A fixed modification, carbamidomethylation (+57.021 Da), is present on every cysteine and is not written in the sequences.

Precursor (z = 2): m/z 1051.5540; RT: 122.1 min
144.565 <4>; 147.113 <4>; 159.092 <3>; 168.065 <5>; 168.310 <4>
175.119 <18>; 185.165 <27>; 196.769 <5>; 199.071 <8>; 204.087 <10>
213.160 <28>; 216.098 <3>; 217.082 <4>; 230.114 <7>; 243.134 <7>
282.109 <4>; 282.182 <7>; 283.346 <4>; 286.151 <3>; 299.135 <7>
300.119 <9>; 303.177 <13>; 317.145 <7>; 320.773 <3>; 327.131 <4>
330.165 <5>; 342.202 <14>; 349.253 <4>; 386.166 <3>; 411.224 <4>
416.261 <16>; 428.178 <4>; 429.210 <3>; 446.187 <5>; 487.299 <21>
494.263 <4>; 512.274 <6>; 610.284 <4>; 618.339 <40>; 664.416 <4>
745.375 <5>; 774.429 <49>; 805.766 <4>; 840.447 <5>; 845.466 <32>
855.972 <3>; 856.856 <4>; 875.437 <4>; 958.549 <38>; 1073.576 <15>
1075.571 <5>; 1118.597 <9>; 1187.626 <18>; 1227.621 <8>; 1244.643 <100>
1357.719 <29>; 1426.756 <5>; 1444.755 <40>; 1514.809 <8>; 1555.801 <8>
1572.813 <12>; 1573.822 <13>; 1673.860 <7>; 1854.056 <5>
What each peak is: y1 (175.119), a2 (185.165), int ES-H2O (199.071), b2 (213.160), int QS (216.098), int ES (217.082), int TQ (230.114), int IE (243.134), y2-NH3 (286.151), int STQ-H2O (299.135), y2 (303.177), int STQ (317.145), int IES (330.165), b3 (342.202), b4-H2O (411.224), y3 (416.261), int ESTQ (446.187), y4 (487.299), b5-H2O (512.274), y5 (618.339), b7 (745.375), y7 (774.429), b8-H2O (840.447), y8 (845.466), y9 (958.549), y10 (1073.576), y11 (1187.626), y12-NH3 (1227.621), y12 (1244.643), y13 (1357.719), y14-H2O (1426.756), y14 (1444.755), y15-NH3 (1555.801), y15 (1572.813), y15 isotope (1573.822), y16 (1673.860)
Best match: VIESTQSLGNDLAGVMALQR, 99%
Monoisotopic mass: 2101.0838 Da
Precursor mass error: +4.6 ppm
Matched intensity: 82%
Bond coverage: 17 of 19
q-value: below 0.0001
From protein: Spectrin beta chain (sptbn2, A0A8C4DBY1)
Organism: Dicentrarchus labrax

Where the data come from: The biological material was derived from Dicentrarchus labrax. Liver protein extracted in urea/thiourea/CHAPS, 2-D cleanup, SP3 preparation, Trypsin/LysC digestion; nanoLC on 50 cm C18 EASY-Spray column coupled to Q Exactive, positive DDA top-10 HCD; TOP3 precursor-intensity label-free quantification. Protease used: trypsin. Spectra were acquired on Q Exactive.